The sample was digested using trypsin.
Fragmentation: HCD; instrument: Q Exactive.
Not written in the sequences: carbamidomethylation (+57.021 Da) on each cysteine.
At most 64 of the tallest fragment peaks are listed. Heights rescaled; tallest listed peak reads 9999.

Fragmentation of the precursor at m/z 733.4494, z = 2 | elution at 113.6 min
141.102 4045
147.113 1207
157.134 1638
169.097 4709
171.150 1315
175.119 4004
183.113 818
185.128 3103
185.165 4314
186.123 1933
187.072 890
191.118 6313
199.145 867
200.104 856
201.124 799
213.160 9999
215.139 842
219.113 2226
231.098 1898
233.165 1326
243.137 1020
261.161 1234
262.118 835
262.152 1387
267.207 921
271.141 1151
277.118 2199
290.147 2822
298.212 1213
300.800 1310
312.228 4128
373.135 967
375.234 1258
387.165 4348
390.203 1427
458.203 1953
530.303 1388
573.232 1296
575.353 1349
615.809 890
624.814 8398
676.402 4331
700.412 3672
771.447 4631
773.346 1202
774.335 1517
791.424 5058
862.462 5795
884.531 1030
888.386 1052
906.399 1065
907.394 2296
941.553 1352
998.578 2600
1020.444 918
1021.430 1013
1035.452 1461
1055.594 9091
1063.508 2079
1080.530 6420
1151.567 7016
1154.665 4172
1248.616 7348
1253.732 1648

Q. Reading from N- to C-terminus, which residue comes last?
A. Arginine, R.

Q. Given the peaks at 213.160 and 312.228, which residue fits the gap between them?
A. Spacing 99.068 -> valine (V), residue mass 99.068.

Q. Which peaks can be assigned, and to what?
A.
mz,ion
213.160,b2
1055.594,y12
771.447,y8
185.165,a2
1154.665,y13
312.228,b3
175.119,y1
700.412,y7
998.578,y11
1253.732,y14
530.303,y5
941.553,y10
271.141,VGGG internal
884.531,y9

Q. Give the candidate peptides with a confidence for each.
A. VLVVGGGIAGLGAVQR (99%)

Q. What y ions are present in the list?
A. y1, y5, y7, y8, y9, y10, y11, y12, y13 and y14.

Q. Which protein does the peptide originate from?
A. Polyamine oxidase (Paox, A0A8I6AEP5), residues 69 to 84.